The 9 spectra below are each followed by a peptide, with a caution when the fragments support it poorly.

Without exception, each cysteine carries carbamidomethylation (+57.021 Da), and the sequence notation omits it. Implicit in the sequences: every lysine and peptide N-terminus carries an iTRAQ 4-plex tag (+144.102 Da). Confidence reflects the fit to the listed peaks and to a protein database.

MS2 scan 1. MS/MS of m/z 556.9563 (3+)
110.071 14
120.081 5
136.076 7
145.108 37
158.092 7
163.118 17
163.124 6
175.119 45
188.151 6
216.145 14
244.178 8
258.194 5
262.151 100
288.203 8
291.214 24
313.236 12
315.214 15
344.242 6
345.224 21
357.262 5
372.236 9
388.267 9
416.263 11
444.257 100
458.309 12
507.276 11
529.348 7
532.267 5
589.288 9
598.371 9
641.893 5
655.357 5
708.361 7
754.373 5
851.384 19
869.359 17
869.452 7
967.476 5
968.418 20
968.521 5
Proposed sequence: no confident match

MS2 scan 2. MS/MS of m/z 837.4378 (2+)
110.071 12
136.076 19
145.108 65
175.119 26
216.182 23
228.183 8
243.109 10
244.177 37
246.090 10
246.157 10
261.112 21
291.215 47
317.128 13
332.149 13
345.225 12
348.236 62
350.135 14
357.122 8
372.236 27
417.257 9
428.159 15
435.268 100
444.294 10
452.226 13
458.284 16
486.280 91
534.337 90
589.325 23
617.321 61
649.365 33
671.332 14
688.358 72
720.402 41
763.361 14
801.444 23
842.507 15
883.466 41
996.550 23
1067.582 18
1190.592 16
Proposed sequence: unassigned

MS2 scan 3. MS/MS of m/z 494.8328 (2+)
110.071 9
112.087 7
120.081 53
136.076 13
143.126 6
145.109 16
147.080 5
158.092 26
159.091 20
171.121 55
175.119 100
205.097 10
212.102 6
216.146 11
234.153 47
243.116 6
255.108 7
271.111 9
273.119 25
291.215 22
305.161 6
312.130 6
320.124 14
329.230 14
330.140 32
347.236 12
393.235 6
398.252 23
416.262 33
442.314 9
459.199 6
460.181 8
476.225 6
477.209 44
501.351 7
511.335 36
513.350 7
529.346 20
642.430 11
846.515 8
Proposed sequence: no peptide assigned

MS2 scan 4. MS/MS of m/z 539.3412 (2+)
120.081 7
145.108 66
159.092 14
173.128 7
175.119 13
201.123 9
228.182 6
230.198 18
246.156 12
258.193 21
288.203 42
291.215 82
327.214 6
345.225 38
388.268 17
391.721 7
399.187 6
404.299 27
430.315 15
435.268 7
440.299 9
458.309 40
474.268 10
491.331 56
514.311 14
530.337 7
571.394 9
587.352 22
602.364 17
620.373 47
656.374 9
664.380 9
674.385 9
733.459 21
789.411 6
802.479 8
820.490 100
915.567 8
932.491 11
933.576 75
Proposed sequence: ISIESLK (0.90)
Calculated monoisotopic mass: 1076.6685 Da
Matched intensity: 70%
Bond coverage: 6 of 6
Order taken from the database: none
Peak annotations: 820.49: y6; 291.22: y1; 145.11: intact tag; 491.33: y3; 620.37: y4; 458.31: b3; 345.23: b2; 404.30: y2; 587.35: b4; 733.46: y5; 258.19: b1; 230.20: a1; 602.36: y4-H2O; 430.32: a3; 656.37: b5-H2O; 440.30: b3-H2O; 201.12: int SI; 674.39: b5; 802.48: y6-H2O; 530.34: precursor-H2O^2; 173.13: int SI-CO; 327.21: b2-H2O

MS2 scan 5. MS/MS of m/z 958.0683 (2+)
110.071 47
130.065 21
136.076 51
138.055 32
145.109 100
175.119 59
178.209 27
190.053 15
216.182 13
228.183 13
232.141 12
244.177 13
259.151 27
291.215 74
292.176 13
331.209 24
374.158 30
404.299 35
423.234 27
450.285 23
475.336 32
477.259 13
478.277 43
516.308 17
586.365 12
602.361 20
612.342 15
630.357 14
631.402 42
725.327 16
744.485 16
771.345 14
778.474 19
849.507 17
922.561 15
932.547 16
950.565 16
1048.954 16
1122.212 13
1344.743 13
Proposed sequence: VKDFATVYVEAIK (0.95)
Calculated monoisotopic mass: 1914.1192 Da
Matched intensity: 43%
Bond coverage: 7 of 12
Order taken from the database: K2-D3, T6-E10
Peak annotations: 145.11: intact tag; 291.22: y1; 136.08: imm. Y; 631.40: b3; 404.30: y2; 475.34: y3; 778.47: b4; 849.51: b5; 516.31: b7-H2O^2; 932.55: b6-H2O; 216.18: a1; 244.18: b1; 586.37: y4-H2O

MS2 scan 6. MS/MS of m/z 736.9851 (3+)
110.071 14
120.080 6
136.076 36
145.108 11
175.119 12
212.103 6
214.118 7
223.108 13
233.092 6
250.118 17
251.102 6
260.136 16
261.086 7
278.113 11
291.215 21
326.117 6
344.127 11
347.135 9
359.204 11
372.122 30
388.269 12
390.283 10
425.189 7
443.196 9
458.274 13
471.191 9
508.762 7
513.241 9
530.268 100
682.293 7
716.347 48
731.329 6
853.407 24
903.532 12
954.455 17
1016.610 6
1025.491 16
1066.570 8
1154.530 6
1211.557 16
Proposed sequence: unidentified

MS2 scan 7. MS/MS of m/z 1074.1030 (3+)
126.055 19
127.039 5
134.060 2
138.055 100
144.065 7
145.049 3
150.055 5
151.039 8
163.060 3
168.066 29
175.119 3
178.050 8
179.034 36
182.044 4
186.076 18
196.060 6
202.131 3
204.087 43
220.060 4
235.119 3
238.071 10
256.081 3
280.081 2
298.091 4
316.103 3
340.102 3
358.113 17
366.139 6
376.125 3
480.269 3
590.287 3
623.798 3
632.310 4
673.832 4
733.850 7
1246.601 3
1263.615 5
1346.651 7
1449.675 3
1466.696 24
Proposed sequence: no confident match

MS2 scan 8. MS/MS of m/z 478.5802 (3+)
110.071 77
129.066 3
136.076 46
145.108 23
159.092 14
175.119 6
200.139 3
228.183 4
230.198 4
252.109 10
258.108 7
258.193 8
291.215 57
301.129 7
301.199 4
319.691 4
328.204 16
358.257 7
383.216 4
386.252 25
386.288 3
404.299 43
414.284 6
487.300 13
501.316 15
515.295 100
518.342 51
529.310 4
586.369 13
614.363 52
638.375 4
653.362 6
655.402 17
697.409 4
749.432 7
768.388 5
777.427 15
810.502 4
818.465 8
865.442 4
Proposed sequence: unassigned

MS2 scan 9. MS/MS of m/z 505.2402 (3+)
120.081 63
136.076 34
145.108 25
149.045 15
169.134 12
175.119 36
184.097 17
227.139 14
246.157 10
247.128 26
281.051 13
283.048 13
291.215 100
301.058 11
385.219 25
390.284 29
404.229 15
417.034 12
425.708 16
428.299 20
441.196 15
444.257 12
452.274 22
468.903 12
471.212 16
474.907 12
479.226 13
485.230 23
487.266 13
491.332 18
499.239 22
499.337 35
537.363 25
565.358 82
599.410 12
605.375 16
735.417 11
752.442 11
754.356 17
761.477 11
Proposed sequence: no reliable match

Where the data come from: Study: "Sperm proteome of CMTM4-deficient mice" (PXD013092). Sampled organism(s): Mus musculus. Sample conditions: material: sperm; itraq mix: Cmtm4 knockout and wild type. Proteins were proteolysed with trypsin. The instrument used was Q Exactive.